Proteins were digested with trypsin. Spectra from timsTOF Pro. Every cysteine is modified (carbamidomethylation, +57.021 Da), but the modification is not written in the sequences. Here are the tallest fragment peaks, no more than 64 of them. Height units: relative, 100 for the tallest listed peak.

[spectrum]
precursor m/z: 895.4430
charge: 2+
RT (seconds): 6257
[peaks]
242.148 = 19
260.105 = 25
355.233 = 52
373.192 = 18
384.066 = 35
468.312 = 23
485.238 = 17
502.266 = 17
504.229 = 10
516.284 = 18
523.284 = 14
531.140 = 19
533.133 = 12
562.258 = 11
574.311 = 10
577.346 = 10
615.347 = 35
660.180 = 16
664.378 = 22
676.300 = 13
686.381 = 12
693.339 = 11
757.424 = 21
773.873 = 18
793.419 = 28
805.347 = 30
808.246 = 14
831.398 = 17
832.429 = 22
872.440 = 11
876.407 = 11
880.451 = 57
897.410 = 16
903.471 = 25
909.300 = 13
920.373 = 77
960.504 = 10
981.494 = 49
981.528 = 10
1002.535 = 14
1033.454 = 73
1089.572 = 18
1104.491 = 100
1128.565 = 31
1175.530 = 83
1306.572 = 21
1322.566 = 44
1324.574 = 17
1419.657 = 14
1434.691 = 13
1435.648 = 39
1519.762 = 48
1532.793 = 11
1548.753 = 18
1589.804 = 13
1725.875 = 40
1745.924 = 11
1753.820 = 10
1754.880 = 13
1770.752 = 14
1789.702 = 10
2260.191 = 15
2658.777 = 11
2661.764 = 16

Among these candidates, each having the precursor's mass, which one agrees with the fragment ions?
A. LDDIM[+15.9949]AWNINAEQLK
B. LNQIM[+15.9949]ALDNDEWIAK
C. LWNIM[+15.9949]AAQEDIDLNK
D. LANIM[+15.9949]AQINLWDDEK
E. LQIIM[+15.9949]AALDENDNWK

Answer E: LQIIM[+15.9949]AALDENDNWK.

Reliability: 99%
Assigned peaks:
1104.49: y9
1175.53: y10
920.37: y7
1033.45: y8
355.23: b3
1322.57: y11
1435.65: y12
615.35: b5
805.35: y6
468.31: b4
757.42: b7
242.15: b2
1548.75: y13
502.27: QIIM[+15.9949] internal
676.30: y5
686.38: b6
562.26: y4